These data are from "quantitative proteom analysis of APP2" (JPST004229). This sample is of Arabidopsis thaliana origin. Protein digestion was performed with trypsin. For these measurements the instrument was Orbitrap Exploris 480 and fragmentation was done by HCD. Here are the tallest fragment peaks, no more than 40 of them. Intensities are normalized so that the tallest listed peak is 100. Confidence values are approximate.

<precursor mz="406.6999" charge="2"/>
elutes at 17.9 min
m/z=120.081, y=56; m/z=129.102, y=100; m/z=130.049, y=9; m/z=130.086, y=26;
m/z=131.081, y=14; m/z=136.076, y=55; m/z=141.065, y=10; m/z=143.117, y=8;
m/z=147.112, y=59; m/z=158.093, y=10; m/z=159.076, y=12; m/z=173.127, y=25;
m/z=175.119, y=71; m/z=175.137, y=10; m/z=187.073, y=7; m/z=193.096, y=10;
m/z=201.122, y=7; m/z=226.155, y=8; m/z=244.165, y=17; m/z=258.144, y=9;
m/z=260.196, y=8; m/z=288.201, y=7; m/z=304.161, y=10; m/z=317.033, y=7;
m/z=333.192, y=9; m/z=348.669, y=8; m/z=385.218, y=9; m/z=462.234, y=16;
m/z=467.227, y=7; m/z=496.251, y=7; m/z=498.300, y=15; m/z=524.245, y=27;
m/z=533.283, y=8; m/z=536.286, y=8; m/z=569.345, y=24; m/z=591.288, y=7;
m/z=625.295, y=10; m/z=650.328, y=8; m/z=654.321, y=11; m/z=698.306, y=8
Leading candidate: ASSAYWK
How sure: high, 95%
Modified residues: none | Error: -1.5 ppm | Matched intensity: 41% | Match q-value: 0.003 | Stretches of unproven order: A1-S2, S3-A4
Assignments: 129.102 (y1-H2O), 130.086 (y1-NH3), 131.081 (a2), 136.076 (Imm-Y), 141.065 (b2-H2O), 147.112 (y1), 159.076 (b2), 333.192 (y2), 496.251 (y3), 654.321 (y5)